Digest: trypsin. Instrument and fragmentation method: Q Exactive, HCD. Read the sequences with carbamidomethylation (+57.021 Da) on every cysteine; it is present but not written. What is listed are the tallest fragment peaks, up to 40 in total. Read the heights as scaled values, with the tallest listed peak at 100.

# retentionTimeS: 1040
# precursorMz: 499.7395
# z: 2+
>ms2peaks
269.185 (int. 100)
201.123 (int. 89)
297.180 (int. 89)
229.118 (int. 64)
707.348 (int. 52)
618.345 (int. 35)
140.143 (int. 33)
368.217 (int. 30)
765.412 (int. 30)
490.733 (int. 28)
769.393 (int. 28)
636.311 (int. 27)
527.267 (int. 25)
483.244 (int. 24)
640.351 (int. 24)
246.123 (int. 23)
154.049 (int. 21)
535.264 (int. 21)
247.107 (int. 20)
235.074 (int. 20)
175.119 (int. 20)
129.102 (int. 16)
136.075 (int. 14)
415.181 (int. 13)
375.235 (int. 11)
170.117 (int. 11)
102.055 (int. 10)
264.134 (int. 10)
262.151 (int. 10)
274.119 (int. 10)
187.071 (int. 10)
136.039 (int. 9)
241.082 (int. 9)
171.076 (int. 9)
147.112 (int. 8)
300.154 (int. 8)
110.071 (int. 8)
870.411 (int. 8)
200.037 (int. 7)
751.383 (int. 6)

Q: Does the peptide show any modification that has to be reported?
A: The answer is no.

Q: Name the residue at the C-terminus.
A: Arginine, i.e. R.

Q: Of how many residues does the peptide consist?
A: It has 8 residues.

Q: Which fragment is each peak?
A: 175.119 is y1 +R; 262.151 is y2 +S; 375.235 is y3 +L; 535.264 is y4 +C; 636.311 is y5 +T; 707.348 is y6 +A; 870.411 is y7 +Y; 274.119 is b2-H2O; 264.134 is a2; 490.733 is precursor-H2O++; 136.075 is imm(Y)

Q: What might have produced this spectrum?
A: QYATCLSR
Posterior probability: 99%